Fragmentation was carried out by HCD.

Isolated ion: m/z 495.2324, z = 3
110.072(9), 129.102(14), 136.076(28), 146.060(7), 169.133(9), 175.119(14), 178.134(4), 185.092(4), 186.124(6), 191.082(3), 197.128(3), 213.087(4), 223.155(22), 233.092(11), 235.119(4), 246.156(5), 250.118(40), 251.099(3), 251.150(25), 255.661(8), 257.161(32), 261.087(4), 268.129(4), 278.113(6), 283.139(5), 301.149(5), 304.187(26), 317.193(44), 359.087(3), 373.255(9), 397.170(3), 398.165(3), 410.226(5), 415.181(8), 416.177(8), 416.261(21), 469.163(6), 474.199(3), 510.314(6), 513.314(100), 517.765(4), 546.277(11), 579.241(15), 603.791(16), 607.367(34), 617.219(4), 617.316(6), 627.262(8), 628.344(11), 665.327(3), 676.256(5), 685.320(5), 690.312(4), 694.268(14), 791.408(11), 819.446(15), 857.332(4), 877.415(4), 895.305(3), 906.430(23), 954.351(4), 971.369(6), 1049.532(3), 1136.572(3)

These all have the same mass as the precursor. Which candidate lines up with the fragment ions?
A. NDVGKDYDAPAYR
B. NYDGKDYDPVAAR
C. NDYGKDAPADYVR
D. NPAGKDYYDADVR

NYDGKDYDPVAAR, choice B.

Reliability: very high, 99%
Identified fragments: imm Y at 136.08 | int(PV-28) at 169.13 | y1 at 175.12 | int(DP-28) at 185.09 | int(GK) at 186.12 | int(PV) at 197.13 | int(DP) at 213.09 | y2 at 246.16 | a2 at 250.12 | y5^2+ at 257.16 | b2-17 at 261.09 | b2 at 278.11 | int(DGK) at 301.15 | y3 at 317.19 | int(DGKD) at 416.18 | y4 at 416.26 | y5 at 513.31 | y9^2+ at 517.77 | y10^2+ at 546.28 | y11^2+ at 603.79 | y6 at 628.34 | b6-17 at 676.26 | y12^2+ at 685.32 | y7 at 791.41 | y8 at 906.43 | b8-17 at 954.35 | b8 at 971.37